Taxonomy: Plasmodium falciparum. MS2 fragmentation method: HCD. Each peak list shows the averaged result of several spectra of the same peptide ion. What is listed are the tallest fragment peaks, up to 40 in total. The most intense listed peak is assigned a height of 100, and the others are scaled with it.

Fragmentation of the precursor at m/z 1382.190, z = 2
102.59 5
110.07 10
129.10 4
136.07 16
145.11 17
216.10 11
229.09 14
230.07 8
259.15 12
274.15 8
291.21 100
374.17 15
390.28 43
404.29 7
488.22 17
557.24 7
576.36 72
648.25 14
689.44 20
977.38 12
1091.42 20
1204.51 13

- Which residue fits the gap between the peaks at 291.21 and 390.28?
  The difference is 99.07, which corresponds to valine (V), residue mass 99.07.

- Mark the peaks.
  291.21 y1; 390.28 y2; 576.36 y3; 689.44 y4; 259.15 b1; 374.17 b2; 488.22 b3; 648.25 b4; 977.38 b7; 1091.42 b8; 1204.51 b9; 216.10 int TN; 229.09 int NN; 230.07 int DN; 145.11 tag ion

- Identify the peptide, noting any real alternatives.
  (itraq4)-NDNC(cam)TNNNITNNNITNVIWVK(itraq4)
P(correct): 99%
Could also be: -

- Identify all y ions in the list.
  y1, y2, y3 and y4.